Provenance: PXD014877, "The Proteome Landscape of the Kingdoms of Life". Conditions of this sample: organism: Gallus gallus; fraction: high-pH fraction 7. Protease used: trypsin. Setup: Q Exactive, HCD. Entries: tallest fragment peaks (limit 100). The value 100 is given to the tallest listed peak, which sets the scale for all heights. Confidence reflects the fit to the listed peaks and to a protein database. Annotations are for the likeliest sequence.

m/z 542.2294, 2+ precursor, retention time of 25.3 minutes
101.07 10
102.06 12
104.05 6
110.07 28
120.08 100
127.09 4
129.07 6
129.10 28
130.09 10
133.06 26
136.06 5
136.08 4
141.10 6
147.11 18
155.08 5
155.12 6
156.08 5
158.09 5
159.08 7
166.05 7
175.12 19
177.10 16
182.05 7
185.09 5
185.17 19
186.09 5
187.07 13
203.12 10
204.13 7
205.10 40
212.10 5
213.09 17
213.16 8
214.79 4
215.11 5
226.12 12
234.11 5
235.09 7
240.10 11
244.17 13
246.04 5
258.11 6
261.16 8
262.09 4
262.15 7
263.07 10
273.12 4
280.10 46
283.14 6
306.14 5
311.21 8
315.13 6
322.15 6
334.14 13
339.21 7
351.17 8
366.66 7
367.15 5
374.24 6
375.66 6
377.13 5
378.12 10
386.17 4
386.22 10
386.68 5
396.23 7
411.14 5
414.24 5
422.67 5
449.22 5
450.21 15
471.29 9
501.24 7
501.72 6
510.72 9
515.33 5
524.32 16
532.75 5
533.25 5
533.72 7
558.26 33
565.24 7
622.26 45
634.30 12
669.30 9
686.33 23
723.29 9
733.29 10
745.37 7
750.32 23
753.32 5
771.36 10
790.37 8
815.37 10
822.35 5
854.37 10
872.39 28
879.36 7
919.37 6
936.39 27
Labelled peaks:
ion	m/z
y_1	175.12
y_2	322.15
y_3	450.21
y_4	565.24
y_5	622.26
y_6	750.32
y_6(2+)	375.66
y_7	879.36
y_8	936.39
b_2	205.10
b_3	334.14
y_1-17	158.09
y_3-64	386.22
y_5-64	558.26
y_6-64	686.33
y_6-17	733.29
y_6-18(2+)	366.66
y_6-17(2+)	367.15
y_7-64	815.37
y_8-64	872.39
y_8-17	919.37
a_2	177.10
a_3	306.14
p-17(2+)	533.72
internal GEQ	315.13
immonium Q	101.07
immonium E	102.06
immonium M	104.05
immonium F	120.08
Best candidate: FGEQGDQM(ox)R - near certain, 99%
Mods: oxidation on M8 | Chemical formula: C43H66N14O17S | Explained intensity: 45% | Bond coverage: 8 of 8 | Organism: Gallus gallus | Neutral mass: 1082.444 Da | Order not shown by the fragments: none